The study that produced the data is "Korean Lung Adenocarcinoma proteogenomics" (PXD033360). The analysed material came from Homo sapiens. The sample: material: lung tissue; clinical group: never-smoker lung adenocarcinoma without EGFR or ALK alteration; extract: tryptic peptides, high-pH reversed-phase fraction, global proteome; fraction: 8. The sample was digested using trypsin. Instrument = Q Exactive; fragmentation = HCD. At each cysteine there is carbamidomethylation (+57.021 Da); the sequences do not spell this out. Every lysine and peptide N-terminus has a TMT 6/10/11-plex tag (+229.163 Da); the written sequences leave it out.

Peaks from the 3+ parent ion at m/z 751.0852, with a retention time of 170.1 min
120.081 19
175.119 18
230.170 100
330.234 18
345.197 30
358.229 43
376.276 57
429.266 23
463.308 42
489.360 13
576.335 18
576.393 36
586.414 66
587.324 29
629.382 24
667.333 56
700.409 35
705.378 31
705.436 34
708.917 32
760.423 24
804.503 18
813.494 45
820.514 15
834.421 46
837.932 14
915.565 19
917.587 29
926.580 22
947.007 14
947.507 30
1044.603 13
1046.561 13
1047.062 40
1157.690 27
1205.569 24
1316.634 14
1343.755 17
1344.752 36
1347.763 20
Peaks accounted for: 376.28 (y1 +K), 489.36 (y2 +L), 586.41 (y3 +P), 820.51 (y5 +SF), 947.51 (y15^2), 358.23 (b1 +Q), 629.38 (b4 +LSA), 760.42 (b5 +M), 1205.57 (b9), 330.23 (a1), 120.08 (immonium F), 230.17 (intact tag)
Possible identities:
1. QLSAMNSDELISFPLK (confidence 98%)
Theoretical neutral mass: 2250.2336 Da | Error: +0.1 ppm | Intensity explained: 36% | Bonds covered: 8 of 15 | From protein: ATPase MORC2 (MORC2, Q9Y6X9) | Taxon: Homo sapiens | Precursor neutral mass: 2250.234 Da | Residues the ladder does not order: L2-A4, N6-E9, S12-F13
Probable co-eluting peptide: QAFEELRDDLVELSK [z=3] - 429.27 (b2), 463.31 (y2), 576.34 (b3), 576.39 (y3), 705.38 (b4), 705.44 (y4), 804.50 (y5), 834.42 (b5), 917.59 (y6)